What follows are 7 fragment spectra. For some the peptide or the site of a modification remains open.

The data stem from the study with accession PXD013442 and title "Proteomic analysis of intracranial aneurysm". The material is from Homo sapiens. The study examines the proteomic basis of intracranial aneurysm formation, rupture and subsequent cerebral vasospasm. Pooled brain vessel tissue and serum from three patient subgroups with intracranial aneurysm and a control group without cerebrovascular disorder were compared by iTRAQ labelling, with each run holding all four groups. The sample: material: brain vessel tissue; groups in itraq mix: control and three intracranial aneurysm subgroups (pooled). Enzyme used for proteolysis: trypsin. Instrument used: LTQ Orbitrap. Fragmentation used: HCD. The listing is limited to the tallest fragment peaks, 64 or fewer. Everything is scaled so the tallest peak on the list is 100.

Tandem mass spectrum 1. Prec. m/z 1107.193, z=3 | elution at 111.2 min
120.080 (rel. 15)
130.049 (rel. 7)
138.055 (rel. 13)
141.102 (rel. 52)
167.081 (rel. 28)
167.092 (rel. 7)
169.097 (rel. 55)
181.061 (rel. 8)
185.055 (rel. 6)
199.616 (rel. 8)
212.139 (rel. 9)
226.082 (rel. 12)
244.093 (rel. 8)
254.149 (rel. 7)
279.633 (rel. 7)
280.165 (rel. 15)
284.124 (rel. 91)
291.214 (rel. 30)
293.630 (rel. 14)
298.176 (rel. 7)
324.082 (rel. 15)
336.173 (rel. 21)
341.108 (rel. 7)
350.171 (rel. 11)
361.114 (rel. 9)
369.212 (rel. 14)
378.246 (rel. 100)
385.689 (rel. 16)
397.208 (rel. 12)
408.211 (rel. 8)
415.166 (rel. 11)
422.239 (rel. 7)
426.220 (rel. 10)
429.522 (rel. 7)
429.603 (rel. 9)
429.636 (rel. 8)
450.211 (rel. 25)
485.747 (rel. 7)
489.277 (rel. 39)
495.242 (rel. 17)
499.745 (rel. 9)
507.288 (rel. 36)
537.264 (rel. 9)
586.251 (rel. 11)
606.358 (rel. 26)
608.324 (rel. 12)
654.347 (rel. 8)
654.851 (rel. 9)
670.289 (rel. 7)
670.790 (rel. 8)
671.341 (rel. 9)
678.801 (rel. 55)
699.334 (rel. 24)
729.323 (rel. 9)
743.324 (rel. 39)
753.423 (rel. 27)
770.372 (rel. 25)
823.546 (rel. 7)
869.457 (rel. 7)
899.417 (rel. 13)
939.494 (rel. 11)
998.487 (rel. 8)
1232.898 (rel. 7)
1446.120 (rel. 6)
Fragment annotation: [(291.21, "y1"), (378.25, "y2"), (507.29, "y3"), (254.15, "y3^2"), (606.36, "y4"), (753.42, "y5"), (939.49, "y7"), (654.35, "y11^2"), (426.22, "b2"), (586.25, "b3"), (293.63, "b3^2"), (699.33, "b4"), (350.17, "b4^2"), (770.37, "b5"), (385.69, "b5^2"), (899.42, "b6"), (450.21, "b6^2"), (998.49, "b7"), (499.75, "b7^2"), (678.80, "b10^2"), (743.32, "b11^2"), (489.28, "y3-H2O"), (408.21, "b2-H2O"), (670.29, "b10-NH3^2"), (671.34, "a4"), (141.10, "int. PA-CO"), (169.10, "int. PA"), (226.08, "int. EN-H2O"), (244.09, "int. EN"), (280.17, "int. LPS-H2O"), (284.12, "int. PAD"), (298.18, "int. LPS"), (369.21, "int. PSLA"), (397.21, "int. PADL"), (415.17, "int. MPAD"), (120.08, "F immonium"), (654.85, "y11^2 iso1"), (670.79, "b10-NH3^2 iso1")]
Sequence: [iTRAQ4plex]-SH[Carbamidomethyl]C[Carbamidomethyl]IAEVENDEMPADLPSLAADFVESK[iTRAQ4plex] (75%)

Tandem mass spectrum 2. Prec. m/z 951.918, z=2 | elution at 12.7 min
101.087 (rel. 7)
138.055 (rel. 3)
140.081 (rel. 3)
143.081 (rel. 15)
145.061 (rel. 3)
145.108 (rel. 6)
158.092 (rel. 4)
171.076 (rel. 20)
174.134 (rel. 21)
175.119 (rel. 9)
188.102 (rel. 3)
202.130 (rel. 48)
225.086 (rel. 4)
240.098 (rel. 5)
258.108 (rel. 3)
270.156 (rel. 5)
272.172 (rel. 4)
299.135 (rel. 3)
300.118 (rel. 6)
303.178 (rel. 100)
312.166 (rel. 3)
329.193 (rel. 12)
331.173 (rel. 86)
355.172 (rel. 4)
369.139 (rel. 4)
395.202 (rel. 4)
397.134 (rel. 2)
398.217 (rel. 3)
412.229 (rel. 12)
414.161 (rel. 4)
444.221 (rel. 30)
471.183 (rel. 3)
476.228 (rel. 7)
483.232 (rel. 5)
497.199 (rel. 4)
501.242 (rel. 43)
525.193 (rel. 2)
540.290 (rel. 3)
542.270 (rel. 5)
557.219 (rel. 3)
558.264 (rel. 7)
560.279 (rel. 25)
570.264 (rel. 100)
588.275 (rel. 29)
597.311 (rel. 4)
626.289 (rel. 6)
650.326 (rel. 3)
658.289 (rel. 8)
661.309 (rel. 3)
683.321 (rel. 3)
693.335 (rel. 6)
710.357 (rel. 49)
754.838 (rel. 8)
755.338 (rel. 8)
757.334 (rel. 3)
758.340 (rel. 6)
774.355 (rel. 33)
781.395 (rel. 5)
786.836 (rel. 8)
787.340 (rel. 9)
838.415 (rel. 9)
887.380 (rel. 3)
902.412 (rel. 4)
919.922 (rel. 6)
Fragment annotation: [(175.12, "y1"), (272.17, "y2"), (329.19, "y3"), (476.23, "y4"), (661.31, "y6"), (774.36, "y7"), (902.41, "y9"), (658.29, "y13^2"), (786.84, "y16^2"), (202.13, "b1"), (331.17, "b2"), (444.22, "b3"), (501.24, "b4"), (588.28, "b5"), (758.34, "b7"), (887.38, "b8"), (158.09, "y1-NH3"), (312.17, "y3-NH3"), (412.23, "y4-CH4SO"), (540.29, "y5-CH4SO"), (597.31, "y6-CH4SO"), (710.36, "y7-CH4SO"), (757.33, "y7-NH3"), (781.40, "y8-CH4SO"), (838.42, "y9-CH4SO"), (626.29, "y13-CH4SO^2"), (754.84, "y16-CH4SO^2"), (483.23, "b4-H2O"), (570.26, "b5-H2O"), (174.13, "a1"), (303.18, "a2"), (560.28, "a5"), (919.92, "p-CH4SO^2"), (143.08, "int. P[Oxidation]G-CO"), (145.06, "int. GS"), (171.08, "int. P[Oxidation]G"), (240.10, "int. P[Oxidation]GS-H2O"), (258.11, "int. P[Oxidation]GS"), (299.14, "int. P[Oxidation]GQ"), (300.12, "int. EP[Oxidation]G"), (414.16, "int. P[Oxidation]GEN"), (471.18, "int. P[Oxidation]GENG"), (557.22, "int. P[Oxidation]GSP[Oxidation]GE"), (145.11, "cleaved tag"), (755.34, "y16-CH4SO^2 iso1"), (787.34, "y16^2 iso1")]
Sequence: [iTRAQ4plex]-GEP[Oxidation]GSP[Oxidation]GENGAP[Oxidation]GQM[Oxidation]GPR (75%)

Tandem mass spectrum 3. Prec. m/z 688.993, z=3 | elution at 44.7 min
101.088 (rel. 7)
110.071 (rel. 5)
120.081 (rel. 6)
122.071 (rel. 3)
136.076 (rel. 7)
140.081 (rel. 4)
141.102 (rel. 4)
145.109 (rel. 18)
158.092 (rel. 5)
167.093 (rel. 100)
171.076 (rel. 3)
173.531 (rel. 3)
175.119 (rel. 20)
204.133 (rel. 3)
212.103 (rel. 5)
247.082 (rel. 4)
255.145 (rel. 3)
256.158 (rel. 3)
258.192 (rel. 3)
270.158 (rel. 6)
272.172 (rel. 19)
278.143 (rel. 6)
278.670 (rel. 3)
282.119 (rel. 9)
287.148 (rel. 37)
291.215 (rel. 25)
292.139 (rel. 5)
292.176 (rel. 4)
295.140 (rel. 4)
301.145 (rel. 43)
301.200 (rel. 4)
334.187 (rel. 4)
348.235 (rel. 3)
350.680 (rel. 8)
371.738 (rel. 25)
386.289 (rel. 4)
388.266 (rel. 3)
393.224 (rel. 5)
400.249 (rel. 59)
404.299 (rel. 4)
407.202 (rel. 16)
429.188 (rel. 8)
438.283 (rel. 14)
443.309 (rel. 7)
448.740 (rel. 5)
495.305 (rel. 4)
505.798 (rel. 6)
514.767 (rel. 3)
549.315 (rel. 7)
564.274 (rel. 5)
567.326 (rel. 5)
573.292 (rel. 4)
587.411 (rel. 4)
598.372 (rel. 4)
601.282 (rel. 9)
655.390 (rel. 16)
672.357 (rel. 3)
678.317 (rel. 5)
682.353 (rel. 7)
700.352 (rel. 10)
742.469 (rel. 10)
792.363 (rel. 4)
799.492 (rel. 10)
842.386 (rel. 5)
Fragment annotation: [(175.12, "y1"), (272.17, "y2"), (564.27, "y4"), (678.32, "y5"), (792.36, "y6"), (292.18, "b1"), (407.20, "b2"), (601.28, "b3"), (301.15, "b3^2"), (700.35, "b4"), (350.68, "b4^2"), (514.77, "b7^2"), (158.09, "y1-NH3"), (255.15, "y2-NH3"), (292.14, "b3-H2O^2"), (448.74, "b6-H2O^2"), (573.29, "a3"), (672.36, "a4"), (110.07, "H immonium"), (120.08, "F immonium"), (136.08, "Y immonium"), (145.11, "cleaved tag")]
Sequence: [iTRAQ4plex]-FDH[Carbamidomethyl]VITNMNNNYEPR (75%)

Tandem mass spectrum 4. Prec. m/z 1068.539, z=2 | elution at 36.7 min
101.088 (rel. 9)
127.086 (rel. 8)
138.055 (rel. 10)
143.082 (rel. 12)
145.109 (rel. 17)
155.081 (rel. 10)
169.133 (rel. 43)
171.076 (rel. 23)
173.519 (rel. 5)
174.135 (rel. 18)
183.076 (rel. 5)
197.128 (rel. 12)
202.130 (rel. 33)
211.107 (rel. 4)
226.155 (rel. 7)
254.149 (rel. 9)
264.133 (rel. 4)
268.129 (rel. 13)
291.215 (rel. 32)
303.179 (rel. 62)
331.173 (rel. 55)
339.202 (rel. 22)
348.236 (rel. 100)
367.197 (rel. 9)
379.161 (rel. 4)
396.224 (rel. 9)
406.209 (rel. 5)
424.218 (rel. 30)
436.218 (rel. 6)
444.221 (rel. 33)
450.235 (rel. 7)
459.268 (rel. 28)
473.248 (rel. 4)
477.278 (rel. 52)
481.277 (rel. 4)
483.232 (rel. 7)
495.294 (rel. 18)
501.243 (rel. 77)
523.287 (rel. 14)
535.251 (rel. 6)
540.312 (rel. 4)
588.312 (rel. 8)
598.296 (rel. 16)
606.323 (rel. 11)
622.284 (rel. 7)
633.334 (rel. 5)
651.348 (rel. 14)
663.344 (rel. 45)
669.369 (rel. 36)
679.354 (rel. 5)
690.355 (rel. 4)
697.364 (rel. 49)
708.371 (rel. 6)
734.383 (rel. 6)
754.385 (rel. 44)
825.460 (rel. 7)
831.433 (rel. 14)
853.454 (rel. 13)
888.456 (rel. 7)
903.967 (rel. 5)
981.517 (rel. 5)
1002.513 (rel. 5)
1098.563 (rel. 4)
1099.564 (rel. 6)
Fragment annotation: [(291.22, "y1"), (348.24, "y2"), (477.28, "y3"), (606.32, "y4"), (663.34, "y5"), (734.38, "y6"), (831.43, "y7"), (888.46, "y8"), (1098.56, "y10"), (202.13, "b1"), (331.17, "b2"), (444.22, "b3"), (501.24, "b4"), (598.30, "b5"), (697.36, "b6"), (754.39, "b7"), (853.45, "b8"), (981.52, "b9"), (459.27, "y3-H2O"), (588.31, "y4-H2O"), (483.23, "b4-H2O"), (679.35, "b6-H2O"), (174.14, "a1"), (303.18, "a2"), (473.25, "a4"), (669.37, "a6"), (825.46, "a8"), (127.09, "int. GP-CO"), (143.08, "int. P[Oxidation]G-CO"), (155.08, "int. GP"), (169.13, "int. PV-CO"), (171.08, "int. P[Oxidation]G"), (197.13, "int. PV"), (211.11, "int. PP[Oxidation]"), (254.15, "int. GPV"), (268.13, "int. P[Oxidation]GP"), (367.20, "int. P[Oxidation]GPV"), (424.22, "int. P[Oxidation]GPVG"), (436.22, "int. PP[Oxidation]GPA"), (481.28, "int. PVGVQ"), (523.29, "int. P[Oxidation]GPVGV"), (145.11, "cleaved tag"), (1099.56, "y10 iso1")]
Sequence: [iTRAQ4plex]-GEP[Oxidation]GPVGVQGPP[Oxidation]GPAGEEGK[iTRAQ4plex] (70%)

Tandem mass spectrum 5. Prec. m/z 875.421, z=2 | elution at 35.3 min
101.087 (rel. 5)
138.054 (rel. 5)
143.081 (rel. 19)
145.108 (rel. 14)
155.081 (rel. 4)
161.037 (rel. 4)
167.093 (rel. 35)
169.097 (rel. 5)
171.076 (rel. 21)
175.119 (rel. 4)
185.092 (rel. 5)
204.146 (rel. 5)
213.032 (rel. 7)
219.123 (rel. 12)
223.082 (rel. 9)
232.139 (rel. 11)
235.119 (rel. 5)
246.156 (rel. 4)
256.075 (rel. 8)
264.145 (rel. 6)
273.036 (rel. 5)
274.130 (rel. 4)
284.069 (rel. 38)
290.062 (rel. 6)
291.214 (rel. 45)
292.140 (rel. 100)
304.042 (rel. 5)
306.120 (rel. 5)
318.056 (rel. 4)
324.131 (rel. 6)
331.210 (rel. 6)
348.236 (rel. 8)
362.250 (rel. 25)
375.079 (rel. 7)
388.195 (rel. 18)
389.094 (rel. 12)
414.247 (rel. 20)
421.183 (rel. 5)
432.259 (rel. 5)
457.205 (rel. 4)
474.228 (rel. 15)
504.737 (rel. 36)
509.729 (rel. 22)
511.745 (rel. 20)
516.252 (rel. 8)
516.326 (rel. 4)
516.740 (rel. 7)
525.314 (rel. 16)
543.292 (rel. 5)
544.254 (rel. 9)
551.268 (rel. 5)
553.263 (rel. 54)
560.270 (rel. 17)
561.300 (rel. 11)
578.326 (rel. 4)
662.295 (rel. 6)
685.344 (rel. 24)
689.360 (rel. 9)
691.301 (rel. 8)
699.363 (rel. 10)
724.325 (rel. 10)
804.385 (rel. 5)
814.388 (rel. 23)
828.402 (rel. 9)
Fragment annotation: [(175.12, "y1"), (691.30, "y5"), (804.39, "y6"), (232.14, "b1"), (331.21, "b2"), (432.26, "b3"), (561.30, "b4"), (689.36, "b5"), (414.25, "b3-H2O"), (543.29, "b4-H2O"), (204.15, "a1"), (145.11, "cleaved tag")]
Sequence: [iTRAQ4plex]-SVTEQGAELSNEE[Carbamidomethyl]R (20%) or [iTRAQ4plex]-SVTEQGAELSNE[Carbamidomethyl]ER (20%)
The site of the modification is ambiguous.

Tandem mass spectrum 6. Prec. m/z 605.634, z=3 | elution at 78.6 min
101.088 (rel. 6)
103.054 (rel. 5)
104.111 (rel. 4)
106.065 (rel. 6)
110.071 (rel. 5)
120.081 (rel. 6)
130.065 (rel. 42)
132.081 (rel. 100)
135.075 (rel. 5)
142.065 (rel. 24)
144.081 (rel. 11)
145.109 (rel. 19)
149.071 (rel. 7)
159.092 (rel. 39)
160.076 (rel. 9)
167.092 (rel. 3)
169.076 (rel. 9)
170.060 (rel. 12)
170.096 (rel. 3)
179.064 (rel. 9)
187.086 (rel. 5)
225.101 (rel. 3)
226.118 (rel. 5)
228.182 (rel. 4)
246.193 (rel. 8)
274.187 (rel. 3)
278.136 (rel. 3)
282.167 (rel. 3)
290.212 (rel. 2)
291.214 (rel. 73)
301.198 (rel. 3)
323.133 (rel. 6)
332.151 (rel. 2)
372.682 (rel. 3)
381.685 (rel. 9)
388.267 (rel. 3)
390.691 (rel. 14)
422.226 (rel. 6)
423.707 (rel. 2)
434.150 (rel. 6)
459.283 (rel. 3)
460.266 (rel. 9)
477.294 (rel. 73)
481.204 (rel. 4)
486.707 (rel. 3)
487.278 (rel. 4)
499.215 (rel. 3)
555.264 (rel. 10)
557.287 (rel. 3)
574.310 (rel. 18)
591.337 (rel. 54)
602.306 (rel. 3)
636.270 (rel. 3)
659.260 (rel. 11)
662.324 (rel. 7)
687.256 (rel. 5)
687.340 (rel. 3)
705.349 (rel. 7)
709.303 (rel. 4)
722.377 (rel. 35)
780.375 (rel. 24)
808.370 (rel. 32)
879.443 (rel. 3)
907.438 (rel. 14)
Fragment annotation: [(291.21, "y1"), (477.29, "y2"), (591.34, "y3"), (722.38, "y4"), (282.17, "b1"), (170.10, "b2^2"), (555.26, "b4"), (278.14, "b4^2"), (709.30, "b6"), (808.37, "b7"), (907.44, "b8"), (274.19, "y1-NH3"), (459.28, "y2-H2O"), (460.27, "y2-NH3"), (574.31, "y3-NH3"), (705.35, "y4-NH3"), (422.23, "b3-H2O"), (780.38, "a7"), (879.44, "a8"), (110.07, "H immonium"), (159.09, "W immonium"), (145.11, "cleaved tag")]
Sequence: [iTRAQ4plex]-HGTDD[Dehydrated]GVVWMNWK[iTRAQ4plex] (85%)

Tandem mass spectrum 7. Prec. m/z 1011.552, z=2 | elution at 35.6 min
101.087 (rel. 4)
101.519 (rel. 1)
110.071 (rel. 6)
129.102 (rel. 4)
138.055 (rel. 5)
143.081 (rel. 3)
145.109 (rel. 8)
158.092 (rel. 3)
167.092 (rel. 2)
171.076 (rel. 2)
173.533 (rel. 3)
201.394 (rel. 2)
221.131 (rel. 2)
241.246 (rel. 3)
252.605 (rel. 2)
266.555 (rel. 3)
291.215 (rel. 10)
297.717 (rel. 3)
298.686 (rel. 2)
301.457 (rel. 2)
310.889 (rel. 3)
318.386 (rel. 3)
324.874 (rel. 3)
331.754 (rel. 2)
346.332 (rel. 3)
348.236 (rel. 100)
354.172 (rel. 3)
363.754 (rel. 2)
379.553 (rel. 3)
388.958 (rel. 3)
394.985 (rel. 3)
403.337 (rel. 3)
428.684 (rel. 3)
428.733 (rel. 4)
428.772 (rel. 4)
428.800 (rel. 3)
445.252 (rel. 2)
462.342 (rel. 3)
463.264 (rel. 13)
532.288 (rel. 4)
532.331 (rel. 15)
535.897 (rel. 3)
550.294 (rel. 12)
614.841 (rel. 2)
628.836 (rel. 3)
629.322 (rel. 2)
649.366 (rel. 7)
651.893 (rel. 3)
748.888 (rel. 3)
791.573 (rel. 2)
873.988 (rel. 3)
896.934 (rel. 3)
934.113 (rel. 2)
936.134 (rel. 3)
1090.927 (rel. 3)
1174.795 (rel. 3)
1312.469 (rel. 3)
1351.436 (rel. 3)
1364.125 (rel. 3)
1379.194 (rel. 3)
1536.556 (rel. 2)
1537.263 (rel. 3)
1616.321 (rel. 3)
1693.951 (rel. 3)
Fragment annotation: [(291.22, "y1"), (348.24, "y2"), (463.26, "y3"), (550.29, "y4"), (649.37, "y5"), (532.33, "b2"), (445.25, "y3-H2O"), (532.29, "y4-H2O"), (628.84, "b9-H2O^2"), (629.32, "b9-NH3^2"), (110.07, "H immonium"), (145.11, "cleaved tag")]
Sequence: [iTRAQ4plex]-K[iTRAQ4plex]DHSGQVFSVVSN[Deamidated]GK[iTRAQ4plex] (65%)